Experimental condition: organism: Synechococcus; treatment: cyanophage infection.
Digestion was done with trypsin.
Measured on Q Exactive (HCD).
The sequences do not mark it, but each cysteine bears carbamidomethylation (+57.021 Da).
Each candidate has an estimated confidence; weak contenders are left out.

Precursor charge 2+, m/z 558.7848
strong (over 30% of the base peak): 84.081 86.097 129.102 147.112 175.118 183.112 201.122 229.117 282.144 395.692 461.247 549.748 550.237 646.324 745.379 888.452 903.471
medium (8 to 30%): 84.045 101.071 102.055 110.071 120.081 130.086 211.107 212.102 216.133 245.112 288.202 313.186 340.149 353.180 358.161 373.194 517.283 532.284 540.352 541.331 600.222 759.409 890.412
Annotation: 175.12 [y1 +R] | 461.25 [y4 +AQS] | 532.28 [y5 +A] | 646.32 [y6 +N] | 759.41 [y7 +L] | 888.45 [y8 +E] | 229.12 [b2 +EV] | 358.16 [b3 +E] | 211.11 [b2-H2O] | 340.15 [b3-H2O] | 102.06 [a1] | 201.12 [a2] | 84.05 [Imm-E-H2O] | 86.10 [Imm-L/I] | 101.07 [Imm-Q]
Ranked matches:
  EVELNAAQSR	confident
Calculated monoisotopic mass: 1115.5571 Da
Mass error: -1.8 ppm
Neutral mass: 1115.555 Da
Residues whose order the peaks leave open: E1-V2, A7-S9